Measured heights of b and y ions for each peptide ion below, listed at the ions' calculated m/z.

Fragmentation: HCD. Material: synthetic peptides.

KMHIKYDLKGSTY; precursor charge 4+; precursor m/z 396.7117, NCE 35
> (182.0812,1000) (y1)
> (199.1045,28) (b3^2)
> (260.1427,99) (b2)
> (283.1288,28) (y2)
> (319.6940,42) (b5^2)
> (397.2016,479) (b3)
> (401.2256,42) (b6^2)
> (442.2347,14) (y11^3)
> (458.7391,99) (b7^2)
> (510.2857,141) (b4)
> (515.2811,113) (b8^2)
> (537.7769,14) (y9^2)
> (555.2773,28) (y5)
> (579.3286,28) (b9^2)
> (607.8394,28) (b10^2)
> (638.3807,14) (b5)
> (916.4709,14) (b7)
> (1029.5551,28) (b8)

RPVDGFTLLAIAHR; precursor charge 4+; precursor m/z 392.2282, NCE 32
> (156.5926,60) (y2^2)
> (175.1190,360) (y1)
> (192.1111,50) (y3^2)
> (234.6319,20) (b4^2)
> (248.6532,110) (y4^2)
> (254.1611,380) (b2)
> (284.1717,130) (y5^2)
> (312.1779,210) (y2)
> (340.7137,190) (y6^2)
> (353.2296,290) (b3)
> (383.2150,740) (y3)
> (387.2007,20) (b7^2)
> (397.2558,60) (y7^2)
> (447.7796,20) (y8^2)
> (468.2565,410) (b4)
> (496.2990,550) (y4)
> (525.2780,830) (b5)
> (567.3362,1000) (y5)
> (672.3464,220) (b6)
> (680.4202,610) (y6)
> (773.3940,50) (b7)
> (793.5043,60) (y7)
> (894.5519,10) (y8)

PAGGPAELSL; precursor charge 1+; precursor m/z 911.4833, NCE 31
> (169.0972,110) (b2)
> (226.1186,130) (b3)
> (283.1401,480) (b4)
> (380.1928,90) (b5)
> (451.2299,530) (b6)
> (580.2725,1000) (b7)
> (629.3505,220) (y6)
> (686.3719,70) (y7)
> (693.3566,600) (b8)
> (743.3934,50) (y8)
> (780.3887,170) (b9)

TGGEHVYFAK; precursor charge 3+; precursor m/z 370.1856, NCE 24
> (147.1128,120) (y1)
> (159.0764,50) (b2)
> (218.1499,80) (y2)
> (241.6033,20) (b5^2)
> (365.2183,60) (y3)
> (382.7081,170) (y6^2)
> (447.2294,30) (y7^2)
> (475.7402,210) (y8^2)
> (482.1994,40) (b5)
> (504.2509,1000) (y9^2)
> (528.2817,140) (y4)
> (627.3501,100) (y5)
> (744.3311,20) (b7)
> (764.4090,50) (y6)

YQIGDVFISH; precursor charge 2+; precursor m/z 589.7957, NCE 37
> (156.0768,680) (y1)
> (243.1088,1000) (y2)
> (292.1292,920) (b2)
> (356.1928,320) (y3)
> (405.2133,30) (b3)
> (503.2613,260) (y4)
> (602.3297,120) (y5)
> (717.3566,30) (y6)
> (774.3781,200) (y7)
> (887.4622,150) (y8)